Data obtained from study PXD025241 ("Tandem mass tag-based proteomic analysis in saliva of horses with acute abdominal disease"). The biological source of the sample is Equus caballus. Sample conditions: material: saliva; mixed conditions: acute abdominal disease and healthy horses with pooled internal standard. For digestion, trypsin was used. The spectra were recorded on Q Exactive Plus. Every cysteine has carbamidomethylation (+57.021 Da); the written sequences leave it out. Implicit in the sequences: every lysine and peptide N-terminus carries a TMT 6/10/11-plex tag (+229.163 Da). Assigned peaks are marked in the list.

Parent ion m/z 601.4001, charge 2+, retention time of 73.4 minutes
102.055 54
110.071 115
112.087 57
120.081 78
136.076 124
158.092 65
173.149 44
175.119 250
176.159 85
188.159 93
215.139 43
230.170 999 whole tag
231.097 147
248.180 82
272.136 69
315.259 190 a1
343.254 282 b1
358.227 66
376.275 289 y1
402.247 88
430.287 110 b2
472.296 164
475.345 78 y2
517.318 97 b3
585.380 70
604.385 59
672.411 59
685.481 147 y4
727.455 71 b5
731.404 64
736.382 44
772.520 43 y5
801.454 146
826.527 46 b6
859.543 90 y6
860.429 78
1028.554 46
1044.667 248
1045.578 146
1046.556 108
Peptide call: LSSPLVK, 95%
Mods: only the fixed ones | Chemical formula: C50[13C]8H102N10[15N]2O14 | Calculated monoisotopic mass: 1200.7848 Da | Mass error: +0.7 ppm | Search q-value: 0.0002 | Observed mass: 1200.786 Da | Peptide ends: one end was not made by the enzyme | Order not shown by the fragments: P4-L5